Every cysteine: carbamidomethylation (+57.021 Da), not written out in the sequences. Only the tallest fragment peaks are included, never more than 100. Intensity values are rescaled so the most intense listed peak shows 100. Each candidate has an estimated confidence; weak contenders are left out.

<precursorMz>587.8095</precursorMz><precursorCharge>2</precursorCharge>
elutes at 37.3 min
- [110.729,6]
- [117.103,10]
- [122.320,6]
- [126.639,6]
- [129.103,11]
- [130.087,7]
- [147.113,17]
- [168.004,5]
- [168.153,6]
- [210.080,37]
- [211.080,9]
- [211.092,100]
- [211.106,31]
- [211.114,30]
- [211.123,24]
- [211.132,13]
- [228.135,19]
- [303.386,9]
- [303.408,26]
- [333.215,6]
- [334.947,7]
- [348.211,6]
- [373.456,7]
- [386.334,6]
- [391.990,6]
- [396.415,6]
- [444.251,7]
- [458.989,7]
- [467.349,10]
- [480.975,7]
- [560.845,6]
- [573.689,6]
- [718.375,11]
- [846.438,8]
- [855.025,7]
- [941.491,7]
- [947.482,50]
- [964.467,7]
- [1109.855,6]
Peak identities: y8 at 947.482; b2-17 at 211.106; b2 at 228.135; y1 at 147.113; y1-18 at 129.103; y6 at 718.375; y7 at 846.438; y4-17 at 444.251; y1-17 at 130.087; y3 at 333.215
Call: VQTQQEQSVK 99%
Molecular formula: C48H83N15O19
Cleavages seen: 5 of 9
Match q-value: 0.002
From protein: Peroxisomal biogenesis factor 3 (Pex3, Q9VUL8)
Position in protein: 291-300
Order not fixed by the main ion series: V1-Q2, Q5-Q7, S8-V9

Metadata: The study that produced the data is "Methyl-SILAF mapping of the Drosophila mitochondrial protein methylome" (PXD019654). The origin of the sample is Drosophila melanogaster. Digestion enzyme: trypsin. MS2 fragmentation method: HCD.